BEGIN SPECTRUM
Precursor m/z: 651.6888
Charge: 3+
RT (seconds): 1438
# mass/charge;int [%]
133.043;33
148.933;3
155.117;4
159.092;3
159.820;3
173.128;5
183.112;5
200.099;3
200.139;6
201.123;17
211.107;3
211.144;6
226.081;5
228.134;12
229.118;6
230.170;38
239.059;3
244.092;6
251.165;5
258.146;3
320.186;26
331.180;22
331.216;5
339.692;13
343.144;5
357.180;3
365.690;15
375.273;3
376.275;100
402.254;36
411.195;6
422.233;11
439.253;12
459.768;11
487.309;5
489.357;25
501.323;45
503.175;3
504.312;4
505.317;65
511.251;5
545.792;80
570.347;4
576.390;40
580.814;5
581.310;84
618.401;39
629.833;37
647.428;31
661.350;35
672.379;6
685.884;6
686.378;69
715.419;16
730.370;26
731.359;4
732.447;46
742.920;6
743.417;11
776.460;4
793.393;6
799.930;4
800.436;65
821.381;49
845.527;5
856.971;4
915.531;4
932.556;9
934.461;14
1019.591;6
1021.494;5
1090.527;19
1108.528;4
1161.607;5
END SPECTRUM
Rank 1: [TMT6plex]-TAVC[Carbamidomethyl]C[Carbamidomethyl]LSSLNLEK[TMT6plex]
Confidence: 99%
Formula: C77[13C]8H147N19[15N]2O26S2
Calculated monoisotopic mass: 1952.0477 Da
Error: -1.6 ppm
Intensity explained: 44%
Backbone bonds with an ion: 12 of 12
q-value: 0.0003
Neutral mass: 1952.045 Da
Order taken from the database: none
Fragment ions: 133.04 Imm-C(cam); 230.17 tag ion; 331.22 b1; 376.28 y1; 402.25 b2; 487.31 y2-H2O; 501.32 b3; 505.32 y2; 618.40 y3; 661.35 b4; 715.42 y4-NH3; 732.45 y4; 793.39 a5; 821.38 b5; 845.53 y5; 915.53 y6-NH3; 932.56 y6; 934.46 b6; 1019.59 y7; 1021.49 b7; 1090.53 b8-H2O; 1108.53 b8

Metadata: This sample is of Qipengyuania flava origin. Sample details: strain: 21-3; genome: CP032228; material: cells; genotype: wild type; medium: 2216E marine broth in artificial seawater. The digestion used trypsin. Instrument used: Q Exactive Plus. Fragmentation used: HCD.